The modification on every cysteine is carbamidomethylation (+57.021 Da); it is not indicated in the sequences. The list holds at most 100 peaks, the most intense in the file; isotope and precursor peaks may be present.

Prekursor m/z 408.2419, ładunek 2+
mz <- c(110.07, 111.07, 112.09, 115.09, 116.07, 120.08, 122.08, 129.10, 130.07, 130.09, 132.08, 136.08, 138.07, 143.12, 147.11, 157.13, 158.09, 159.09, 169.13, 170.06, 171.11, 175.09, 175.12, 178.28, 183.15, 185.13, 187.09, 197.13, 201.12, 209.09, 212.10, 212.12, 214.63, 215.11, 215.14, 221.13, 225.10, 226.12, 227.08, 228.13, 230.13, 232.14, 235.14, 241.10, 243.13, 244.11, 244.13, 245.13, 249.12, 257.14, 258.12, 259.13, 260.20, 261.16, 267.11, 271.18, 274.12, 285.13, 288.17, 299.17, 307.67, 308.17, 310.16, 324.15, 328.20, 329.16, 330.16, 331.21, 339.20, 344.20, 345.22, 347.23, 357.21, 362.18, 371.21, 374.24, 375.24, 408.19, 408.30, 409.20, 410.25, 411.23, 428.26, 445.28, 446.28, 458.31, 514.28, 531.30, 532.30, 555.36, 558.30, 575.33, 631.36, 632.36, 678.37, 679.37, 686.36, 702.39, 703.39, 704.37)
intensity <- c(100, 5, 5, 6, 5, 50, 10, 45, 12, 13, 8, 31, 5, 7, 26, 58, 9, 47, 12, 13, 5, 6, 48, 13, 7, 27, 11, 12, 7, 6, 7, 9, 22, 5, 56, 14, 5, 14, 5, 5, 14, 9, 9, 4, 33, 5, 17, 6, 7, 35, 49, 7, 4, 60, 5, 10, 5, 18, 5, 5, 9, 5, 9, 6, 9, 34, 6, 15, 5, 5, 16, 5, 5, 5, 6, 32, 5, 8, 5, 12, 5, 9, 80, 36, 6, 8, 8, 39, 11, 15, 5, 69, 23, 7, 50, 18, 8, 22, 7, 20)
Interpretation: IAWALNK
Assignment confidence: firm, 99%
Modifications: none
Chemical formula: C39H62N10O9
Monoisotopic mass: 814.4701 Da
Precursor error: -1.1 ppm
Matched intensity: 29%
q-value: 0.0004
Stretches of unproven order: none
What each peak is: 129.10: y1-H2O, 130.09: y1-NH3, 147.11: y1, 157.13: a2, 159.09: immonium W, 185.13: b2, 244.13: y2-NH3, 261.16: y2, 299.17: internal-ALN, 307.67: y5-NH3++, 308.17: y5-NH3++ iso1, 329.16: internal-AWA, 330.16: internal-AWA iso1, 357.21: y3-NH3, 371.21: b3, 374.24: y3, 375.24: y3 iso1, 445.28: y4, 446.28: y4 iso1, 631.36: y5, 632.36: y5 iso1, 702.39: y6, 703.39: y6 iso1

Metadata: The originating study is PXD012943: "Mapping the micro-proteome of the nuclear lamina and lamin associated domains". The analysed material came from Mus musculus. For digestion, trypsin was used. Instrument and fragmentation method: LTQ Orbitrap, HCD.